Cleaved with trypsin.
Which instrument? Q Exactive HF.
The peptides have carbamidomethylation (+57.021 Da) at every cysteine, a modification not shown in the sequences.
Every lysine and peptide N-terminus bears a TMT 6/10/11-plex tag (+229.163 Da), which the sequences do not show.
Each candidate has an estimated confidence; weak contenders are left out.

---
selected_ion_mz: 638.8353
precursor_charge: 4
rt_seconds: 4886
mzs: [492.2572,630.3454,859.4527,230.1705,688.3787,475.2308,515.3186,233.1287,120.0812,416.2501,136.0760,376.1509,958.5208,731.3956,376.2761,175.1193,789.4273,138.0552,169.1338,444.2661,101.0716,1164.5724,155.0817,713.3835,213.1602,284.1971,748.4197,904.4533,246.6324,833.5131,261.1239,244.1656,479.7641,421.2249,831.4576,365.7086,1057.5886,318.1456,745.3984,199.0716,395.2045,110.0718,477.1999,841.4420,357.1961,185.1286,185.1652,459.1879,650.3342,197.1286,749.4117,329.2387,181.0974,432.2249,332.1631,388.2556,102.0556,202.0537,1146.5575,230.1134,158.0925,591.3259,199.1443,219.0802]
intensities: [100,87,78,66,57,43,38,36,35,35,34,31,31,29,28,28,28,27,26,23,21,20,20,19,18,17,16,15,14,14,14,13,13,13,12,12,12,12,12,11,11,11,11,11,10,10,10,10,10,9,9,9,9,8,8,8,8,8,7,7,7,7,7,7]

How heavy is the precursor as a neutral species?
In daltons, 2551.312, from (m/z − 1.00728) × 4.

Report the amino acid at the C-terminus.
Arginine [R].

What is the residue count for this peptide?
It contains 20 residues.

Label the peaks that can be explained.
[(101.0716, "imm Q"), (136.0760, "imm Y"), (155.0817, "int. PG"), (158.0925, "y1-NH3"), (169.1338, "int. PV-CO"), (175.1193, "y1"), (185.1286, "int. LA"), (185.1652, "int. VL-CO"), (197.1286, "int. PV"), (199.1443, "int. VV"), (213.1602, "int. VL"), (219.0802, "int. AM(+15.99)"), (230.1134, "int. TQ"), (230.1705, "intact tag"), (233.1287, "int. PY-CO"), (246.6324, "y4++"), (261.1239, "int. PY"), (284.1971, "int. VLA"), (318.1456, "int. PGY"), (332.1631, "int. LAM(+15.99)"), (376.1509, "int. PYD"), (388.2556, "a1"), (395.2045, "y3"), (416.2501, "b1"), (475.2308, "y4-NH3"), (477.1999, "int. PYDT"), (492.2572, "y4"), (515.3186, "b2"), (591.3259, "y5"), (630.3454, "b3"), (688.3787, "y6"), (713.3835, "b4-H2O"), (731.3956, "b4"), (789.4273, "y7"), (831.4576, "a5"), (841.4420, "b5-H2O"), (859.4527, "b5"), (904.4533, "y8"), (958.5208, "b6"), (1057.5886, "b7"), (1146.5575, "y10-H2O"), (1164.5724, "y10")]

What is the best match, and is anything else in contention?
1. WVDTQVVLAM(+15.99)PYDTPVPGYR, probability 99%

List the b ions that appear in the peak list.
b1, b2, b3, b4, b5, b6 and b7.

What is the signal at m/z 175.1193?
For m/z 175.1193, the assignment is y1: the last residue (R), charge 1+.